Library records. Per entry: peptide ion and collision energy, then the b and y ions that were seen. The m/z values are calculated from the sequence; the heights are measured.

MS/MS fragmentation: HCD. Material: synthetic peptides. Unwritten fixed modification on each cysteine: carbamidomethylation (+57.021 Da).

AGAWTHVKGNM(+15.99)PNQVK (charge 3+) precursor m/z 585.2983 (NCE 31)
129.0659 264 b2
147.1128 248 y1
200.1030 164 b3
246.1812 97 y2
293.1714 17 y5++
366.6891 42 y6++
374.2398 22 y3
386.1823 121 b4
487.2299 62 b5
488.2827 42 y4
511.7620 56 b10++
516.2687 134 y9++
565.8030 195 y10++
624.2889 87 b6
634.3324 691 y11++
684.8563 1000 y12++
690.8275 142 b13++
723.3573 130 b7
732.3709 68 y6
754.8568 133 b14++
777.8959 371 y13++
804.3910 74 b15++
813.4145 168 y14++
841.9252 275 y15++
903.4353 220 y8
1022.5167 23 b10
1031.5303 209 y9
1130.5986 86 y10
1169.5520 23 b11

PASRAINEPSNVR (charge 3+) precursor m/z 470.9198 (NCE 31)
169.0972 63 b2
175.1190 105 y1
206.6188 16 b4++
242.1373 48 b5++
274.1874 26 y2
286.6612 271 y5++
298.6794 60 b6++
351.1825 14 y6++
355.7008 191 b7++
388.2303 56 y3
412.2303 15 b4
420.2221 169 b8++
468.7485 28 b9++
475.2623 239 y4
483.2674 50 b5
572.3151 844 y5
578.3151 14 y10++
596.3515 93 b6
621.8311 427 y11++
657.3497 1000 y12++
701.3577 87 y6
710.3944 199 b7
815.4006 67 y7
839.4370 150 b8
999.5218 15 y9

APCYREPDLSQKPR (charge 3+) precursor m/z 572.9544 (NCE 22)
169.0972 165 b2
175.1190 42 y1
272.1717 79 y2
308.1823 118 y5++
329.1278 68 b3
364.7243 799 y6++
389.1711 43 b6++
400.2667 52 y3
437.6974 34 b7++
470.7642 219 y8++
495.2109 165 b8++
528.3253 105 y4
551.7529 176 b9++
595.2690 46 b10++
613.3360 83 y10++
615.3573 219 y5
659.2982 37 b11++
694.8677 315 y11++
723.3457 41 b12++
728.4413 91 y6
774.8830 1000 y12++
777.3348 106 b6
823.4094 127 y13++
989.4146 382 b8

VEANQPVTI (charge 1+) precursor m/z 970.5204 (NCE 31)
229.1183 357 b2
233.1496 369 y2
300.1554 196 b3
414.1983 257 b4
429.2708 1000 y4
542.2569 450 b5
557.3293 111 y5
639.3097 124 b6
738.3781 103 b7
839.4258 70 b8